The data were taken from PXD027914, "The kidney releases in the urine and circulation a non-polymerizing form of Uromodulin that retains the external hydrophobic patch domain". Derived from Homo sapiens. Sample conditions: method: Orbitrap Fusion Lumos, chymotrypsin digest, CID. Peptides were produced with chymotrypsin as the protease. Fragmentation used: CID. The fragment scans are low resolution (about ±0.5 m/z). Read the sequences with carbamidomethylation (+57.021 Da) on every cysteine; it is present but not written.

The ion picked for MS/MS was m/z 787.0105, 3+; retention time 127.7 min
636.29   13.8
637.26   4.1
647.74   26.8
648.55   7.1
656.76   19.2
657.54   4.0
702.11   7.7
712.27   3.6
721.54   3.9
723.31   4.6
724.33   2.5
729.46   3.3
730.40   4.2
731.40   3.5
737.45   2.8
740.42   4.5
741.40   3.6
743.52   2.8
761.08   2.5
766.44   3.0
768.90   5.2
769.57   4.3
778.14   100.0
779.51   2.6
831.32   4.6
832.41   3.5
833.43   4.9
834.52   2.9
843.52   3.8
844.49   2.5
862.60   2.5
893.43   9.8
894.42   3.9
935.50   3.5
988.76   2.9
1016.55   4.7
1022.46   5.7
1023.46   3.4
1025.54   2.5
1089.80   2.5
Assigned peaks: y(5) at 636.29 | y(5) M+1 at 637.26 | b(6) at 723.31 | b(6) M+1 at 724.33 | b(8) at 893.43 | b(8) M+1 at 894.42
Ranked matches:
1. FYPSDIAVEWESNGQPENNY | 90%
Elemental formula: C106H143N25O37
Theoretical neutral mass: 2358.0077 Da
Intensity explained: 13%
Cleavages seen: 3 of 19
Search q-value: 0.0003
Measured neutral mass: 2358.010 Da
Termini: one end was not made by the enzyme
Order not shown by the fragments: F1-I6, A7-V8, E9-Q15, P16-Y20